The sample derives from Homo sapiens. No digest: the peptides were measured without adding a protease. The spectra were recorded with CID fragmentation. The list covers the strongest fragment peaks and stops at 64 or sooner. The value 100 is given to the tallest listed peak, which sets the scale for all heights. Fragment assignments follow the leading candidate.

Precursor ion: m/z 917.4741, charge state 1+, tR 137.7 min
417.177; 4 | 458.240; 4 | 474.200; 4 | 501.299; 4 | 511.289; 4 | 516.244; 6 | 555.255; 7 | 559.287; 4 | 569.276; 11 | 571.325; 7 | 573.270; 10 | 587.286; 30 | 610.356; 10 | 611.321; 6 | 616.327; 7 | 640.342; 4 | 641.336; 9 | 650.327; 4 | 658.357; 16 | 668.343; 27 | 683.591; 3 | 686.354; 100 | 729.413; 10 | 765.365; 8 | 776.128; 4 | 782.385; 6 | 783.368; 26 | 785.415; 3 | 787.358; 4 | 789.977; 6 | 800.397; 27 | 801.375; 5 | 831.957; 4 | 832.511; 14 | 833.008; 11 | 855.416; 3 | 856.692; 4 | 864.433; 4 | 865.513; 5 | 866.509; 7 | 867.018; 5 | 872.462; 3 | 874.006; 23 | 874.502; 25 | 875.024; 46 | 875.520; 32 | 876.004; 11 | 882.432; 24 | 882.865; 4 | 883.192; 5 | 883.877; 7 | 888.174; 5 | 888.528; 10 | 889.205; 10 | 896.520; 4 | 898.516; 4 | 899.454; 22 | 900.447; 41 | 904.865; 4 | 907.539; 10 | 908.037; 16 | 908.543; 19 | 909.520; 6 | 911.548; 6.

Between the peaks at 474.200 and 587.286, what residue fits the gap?
The gap is 113.086, which matches leucine or isoleucine (L/I), residue mass 113.084.

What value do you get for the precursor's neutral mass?
Subtract 1.00728 from the m/z and multiply the result by 1: 916.467 Da.

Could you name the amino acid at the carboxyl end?
Valine (V).

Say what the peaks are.
417.18 b4; 474.20 b5; 501.30 y5; 559.29 a6; 569.28 b6-H2O; 587.29 b6; 616.33 y6; 658.36 a7; 668.34 b7-H2O; 686.35 b7; 729.41 y7; 782.39 b8-H2O; 783.37 b8-NH3; 800.40 b8; 899.45 p-H2O; 900.45 p-NH3

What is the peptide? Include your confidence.
  GMLDGLVNV (confidence 0.99)